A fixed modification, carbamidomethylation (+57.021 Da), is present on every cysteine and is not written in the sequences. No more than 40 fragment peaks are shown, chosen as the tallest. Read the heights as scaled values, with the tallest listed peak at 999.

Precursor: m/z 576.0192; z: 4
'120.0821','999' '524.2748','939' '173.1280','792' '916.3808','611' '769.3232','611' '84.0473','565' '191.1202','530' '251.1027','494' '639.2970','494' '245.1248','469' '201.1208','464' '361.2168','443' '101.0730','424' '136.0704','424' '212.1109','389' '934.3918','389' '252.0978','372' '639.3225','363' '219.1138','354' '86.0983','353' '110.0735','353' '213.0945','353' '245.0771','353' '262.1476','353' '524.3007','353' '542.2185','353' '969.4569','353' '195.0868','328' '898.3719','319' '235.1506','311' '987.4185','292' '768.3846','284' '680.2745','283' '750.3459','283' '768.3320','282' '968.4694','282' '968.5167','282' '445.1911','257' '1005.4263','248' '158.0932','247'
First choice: FASTHTDSSAQTVSLEDYVSR [highly likely, 90%]
Modifications: none
Chemical formula: C97H149N27O38
Theoretical neutral mass: 2300.0557 Da
Explained intensity: 57%
Cleavages seen: 8 of 20
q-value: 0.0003
Protein's organism: Escherichia coli
Order taken from the database: F1-A2, S3-S9, Q11-V13, S14-E16, S20-R21
Explained peaks:
'120.0821','999' [immonium F] '524.2748','939' [y4] '173.1280','792' [internal TV-CO] '916.3808','611' [b9-H2O] '769.3232','611' [?] '84.0473','565' [?] '191.1202','530' [a2] '251.1027','494' [?] '639.2970','494' [y5] '245.1248','469' [y2-NH3] '201.1208','464' [internal TV] '361.2168','443' [y3] '101.0730','424' [?] '136.0704','424' [?] '212.1109','389' [?] '934.3918','389' [b9] '252.0978','372' [?] '639.3225','363' [?] '219.1138','354' [b2] '86.0983','353' [immonium L/I] '110.0735','353' [immonium H] '213.0945','353' [?] '245.0771','353' [internal ED] '262.1476','353' [y2] '524.3007','353' [?] '542.2185','353' [?] '969.4569','353' [?] '195.0868','328' [?] '898.3719','319' [?] '235.1506','311' [?] '987.4185','292' [b10-H2O] '768.3846','284' [?] '680.2745','283' [?] '750.3459','283' [y6-H2O] '768.3320','282' [?] '968.4694','282' [y8] '968.5167','282' [?] '445.1911','257' [internal SLED] '1005.4263','248' [b10] '158.0932','247' [y1-NH3]

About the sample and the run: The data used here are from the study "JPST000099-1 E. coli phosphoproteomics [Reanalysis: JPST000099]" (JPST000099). The sample derives from Escherichia coli. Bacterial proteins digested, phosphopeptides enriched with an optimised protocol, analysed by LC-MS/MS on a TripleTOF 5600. Protein digestion was performed with trypsin. The mass spectrometer used for acquisition was TripleTOF 5600.